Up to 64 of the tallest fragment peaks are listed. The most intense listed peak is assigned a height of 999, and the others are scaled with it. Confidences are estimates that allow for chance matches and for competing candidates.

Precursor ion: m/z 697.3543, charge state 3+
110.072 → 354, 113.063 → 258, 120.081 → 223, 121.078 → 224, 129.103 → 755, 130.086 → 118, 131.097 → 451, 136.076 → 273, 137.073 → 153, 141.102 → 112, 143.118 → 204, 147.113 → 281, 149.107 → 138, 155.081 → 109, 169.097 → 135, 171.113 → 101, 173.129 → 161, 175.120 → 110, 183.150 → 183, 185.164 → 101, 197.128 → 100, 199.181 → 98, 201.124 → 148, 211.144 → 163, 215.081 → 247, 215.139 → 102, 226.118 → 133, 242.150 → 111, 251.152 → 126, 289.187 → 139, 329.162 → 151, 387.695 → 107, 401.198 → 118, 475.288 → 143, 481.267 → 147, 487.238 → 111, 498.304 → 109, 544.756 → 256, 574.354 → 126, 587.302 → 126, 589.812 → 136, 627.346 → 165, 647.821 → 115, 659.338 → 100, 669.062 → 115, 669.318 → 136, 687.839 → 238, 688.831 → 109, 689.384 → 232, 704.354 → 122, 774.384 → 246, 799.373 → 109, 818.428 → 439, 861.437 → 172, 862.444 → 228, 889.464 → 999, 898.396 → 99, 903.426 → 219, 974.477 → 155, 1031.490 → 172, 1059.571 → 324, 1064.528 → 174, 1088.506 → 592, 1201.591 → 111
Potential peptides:
1. LRVEEM[Oxidation]EQGIAEDVSVAAK [firm]
Mods: oxidation on M6 | Intensity explained: 50% | Cleavages seen: 13 of 18
Fragment matches: 129.10 -> y1-18, 130.09 -> y1-17, 143.12 -> int(GI-28), 147.11 -> y1, 171.11 -> int(GI), 201.12 -> y2-17, 242.15 -> int(GIA), 289.19 -> y3, 387.70 -> b6^2, 401.20 -> int(DVSV), 475.29 -> y5, 498.30 -> b4, 544.76 -> b9^2, 574.35 -> y6, 627.35 -> b5, 689.38 -> y7, 774.38 -> b6, 799.37 -> b14-18^2, 818.43 -> y8, 889.46 -> y9, 903.43 -> b7, 1031.49 -> b8, 1059.57 -> y11, 1088.51 -> b9, 1201.59 -> b10

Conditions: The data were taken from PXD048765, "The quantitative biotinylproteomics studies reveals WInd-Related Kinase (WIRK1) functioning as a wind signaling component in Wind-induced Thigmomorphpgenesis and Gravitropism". Taxonomy: Arabidopsis thaliana. Conditions of this sample: material: aerial parts; treatment: wind 4 m/s for 5 min; genotype: MKK1-TurboID transgenic. Mass spectrometer: Orbitrap Fusion Lumos.